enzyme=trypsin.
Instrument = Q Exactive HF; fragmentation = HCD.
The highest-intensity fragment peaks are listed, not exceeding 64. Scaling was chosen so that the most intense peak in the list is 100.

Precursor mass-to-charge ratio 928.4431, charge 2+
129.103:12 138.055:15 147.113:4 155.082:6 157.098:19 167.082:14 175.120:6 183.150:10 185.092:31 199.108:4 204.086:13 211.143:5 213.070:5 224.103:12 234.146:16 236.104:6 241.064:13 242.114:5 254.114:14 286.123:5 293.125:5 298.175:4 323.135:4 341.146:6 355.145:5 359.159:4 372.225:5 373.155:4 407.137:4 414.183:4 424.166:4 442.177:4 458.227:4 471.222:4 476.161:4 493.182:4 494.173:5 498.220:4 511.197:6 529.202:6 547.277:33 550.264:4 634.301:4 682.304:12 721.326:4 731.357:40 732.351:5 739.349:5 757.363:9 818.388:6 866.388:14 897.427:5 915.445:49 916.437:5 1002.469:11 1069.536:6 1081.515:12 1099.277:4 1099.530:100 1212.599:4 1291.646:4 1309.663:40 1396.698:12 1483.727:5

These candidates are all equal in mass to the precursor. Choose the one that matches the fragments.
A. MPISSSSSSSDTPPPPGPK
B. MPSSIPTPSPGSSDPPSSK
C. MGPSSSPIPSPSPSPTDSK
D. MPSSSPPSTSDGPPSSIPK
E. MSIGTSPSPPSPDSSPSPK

The answer is C. b and y ions matched in the spectrum: 1 for A, 2 for B, 18 for C, 1 for D and 1 for E.

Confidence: confident, 99%
Annotated peaks: y1-H2O (129.103), y1 (147.113), GP internal (155.082), PS-CO internal (157.098), PS-H2O internal (167.082), PI-CO internal (183.150), PS internal (185.092), PT internal (199.108), PI internal (211.143), GPS-H2O internal (224.103), y2 (234.146), GPS internal (242.114), b3 (286.123), SPI internal (298.175), b4-H2O (355.145), PSSS internal (359.159), b4 (373.155), b5-H2O (442.177), y9 2+ (458.227), PSPTD internal (498.220), b6-H2O (529.202), y5 (547.277), y11 2+ (550.264), y6 (634.301), y7 (731.357), b8-H2O (739.349), b8 (757.363), y8 (818.388), y9-H2O (897.427), y9 (915.445), y10 (1002.469), y11-H2O (1081.515), y11 (1099.530), y12 (1212.599), y13-H2O (1291.646), y13 (1309.663), y14 (1396.698), y15 (1483.727)